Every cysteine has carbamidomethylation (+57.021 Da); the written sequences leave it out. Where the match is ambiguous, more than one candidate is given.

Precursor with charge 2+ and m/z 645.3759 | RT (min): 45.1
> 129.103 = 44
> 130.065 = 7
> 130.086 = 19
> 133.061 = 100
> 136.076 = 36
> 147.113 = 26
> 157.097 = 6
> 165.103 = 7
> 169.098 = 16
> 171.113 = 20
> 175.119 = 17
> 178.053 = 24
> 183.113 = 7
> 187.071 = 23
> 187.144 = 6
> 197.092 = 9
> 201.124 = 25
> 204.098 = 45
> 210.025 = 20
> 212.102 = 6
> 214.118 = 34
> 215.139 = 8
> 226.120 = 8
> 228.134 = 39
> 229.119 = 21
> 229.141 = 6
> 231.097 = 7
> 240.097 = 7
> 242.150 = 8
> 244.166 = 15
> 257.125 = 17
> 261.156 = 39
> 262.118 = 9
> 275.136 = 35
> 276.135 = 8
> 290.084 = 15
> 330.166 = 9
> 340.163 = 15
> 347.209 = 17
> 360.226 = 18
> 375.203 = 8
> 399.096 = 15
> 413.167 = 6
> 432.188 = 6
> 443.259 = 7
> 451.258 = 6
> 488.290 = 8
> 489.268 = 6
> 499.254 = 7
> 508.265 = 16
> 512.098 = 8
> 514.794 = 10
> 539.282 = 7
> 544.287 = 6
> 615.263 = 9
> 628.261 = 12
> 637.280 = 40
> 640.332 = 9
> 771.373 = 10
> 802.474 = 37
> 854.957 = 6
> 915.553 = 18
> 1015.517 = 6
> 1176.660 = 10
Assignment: IGGFITEVIVGGK, probability 0.99
Mods: none
Chemical formula: C60H100N14O17
Monoisotopic mass: 1288.7391 Da
Mass error: -1.4 ppm
Bond coverage: 8 of 12
Source protein: Uncharacterized protein (DDB_G0288109, Q54JG9)
Organism: Dictyostelium discoideum
Precursor neutral mass: 1288.737 Da
Marked peaks: 129.103 y1-H2O; 130.086 y1-NH3; 147.113 y1; 171.113 b2; 214.118 internal VGG; 228.134 b3; 261.156 y3; 262.118 internal GGF; 330.166 internal TEV; 347.209 a4; 360.226 y4; 375.203 b4; 488.290 b5; 802.474 y8; 915.553 y9; 1176.660 y12

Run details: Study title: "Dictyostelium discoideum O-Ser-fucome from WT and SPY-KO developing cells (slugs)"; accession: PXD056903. The sample material stems from Dictyostelium discoideum. Experimental condition: strain: AX3; genotype: wild type; treatment: immunoprecipitation with anti-O-Ser-fucose antibody; extract: anti-FOS immunoprecipitate. Digestion protease: trypsin. Fragmentation: HCD; instrument: Q Exactive Plus.